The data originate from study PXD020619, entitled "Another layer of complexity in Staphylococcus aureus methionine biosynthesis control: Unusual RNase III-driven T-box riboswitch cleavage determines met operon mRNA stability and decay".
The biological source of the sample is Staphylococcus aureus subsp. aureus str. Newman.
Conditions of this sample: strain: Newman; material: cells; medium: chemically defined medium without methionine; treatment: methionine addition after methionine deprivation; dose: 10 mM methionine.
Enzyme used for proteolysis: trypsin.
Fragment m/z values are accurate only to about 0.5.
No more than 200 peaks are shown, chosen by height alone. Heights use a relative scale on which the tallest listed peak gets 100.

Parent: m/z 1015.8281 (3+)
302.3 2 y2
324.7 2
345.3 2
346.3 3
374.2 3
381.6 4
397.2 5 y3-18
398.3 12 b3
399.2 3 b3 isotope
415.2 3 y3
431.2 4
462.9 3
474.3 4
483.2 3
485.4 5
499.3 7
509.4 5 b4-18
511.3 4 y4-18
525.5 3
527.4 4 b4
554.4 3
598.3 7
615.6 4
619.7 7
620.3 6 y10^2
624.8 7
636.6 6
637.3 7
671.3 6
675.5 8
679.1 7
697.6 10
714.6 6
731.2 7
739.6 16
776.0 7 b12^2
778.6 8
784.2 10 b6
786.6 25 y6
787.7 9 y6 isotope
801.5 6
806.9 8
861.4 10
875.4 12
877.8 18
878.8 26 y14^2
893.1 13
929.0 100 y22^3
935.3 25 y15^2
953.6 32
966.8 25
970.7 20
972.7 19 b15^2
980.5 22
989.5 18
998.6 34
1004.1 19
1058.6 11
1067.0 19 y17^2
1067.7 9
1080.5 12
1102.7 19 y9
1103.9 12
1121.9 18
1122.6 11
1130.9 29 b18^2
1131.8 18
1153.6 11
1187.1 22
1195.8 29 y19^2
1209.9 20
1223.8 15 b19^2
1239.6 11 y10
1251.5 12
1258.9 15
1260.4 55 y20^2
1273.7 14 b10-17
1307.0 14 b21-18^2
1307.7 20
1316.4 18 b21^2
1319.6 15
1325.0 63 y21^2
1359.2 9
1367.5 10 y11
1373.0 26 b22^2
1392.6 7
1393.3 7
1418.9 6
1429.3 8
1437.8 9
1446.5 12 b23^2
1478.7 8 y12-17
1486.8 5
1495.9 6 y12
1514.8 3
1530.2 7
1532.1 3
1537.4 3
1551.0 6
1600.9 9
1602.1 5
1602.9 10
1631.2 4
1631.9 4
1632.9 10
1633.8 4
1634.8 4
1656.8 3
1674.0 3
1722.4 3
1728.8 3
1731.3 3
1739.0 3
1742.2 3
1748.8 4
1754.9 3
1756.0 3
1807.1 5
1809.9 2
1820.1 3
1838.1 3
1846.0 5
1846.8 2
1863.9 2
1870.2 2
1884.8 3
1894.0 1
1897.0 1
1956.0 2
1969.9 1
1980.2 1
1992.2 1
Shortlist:
1. FNK(+8.01)EEQETYLFLQQHNSDWANIFK(+8.01) (prob. 99%)
Mods: a heavy SILAC label on K3 and a heavy SILAC label on K24
Molecular formula: C127[13C]12H197N31[15N]4O42
Error: -0.5 ppm
Bond coverage: 17 of 23
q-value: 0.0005
Order taken from the database: F1-N2, T8-Y9, F11-L12, N16-D18, A20-N21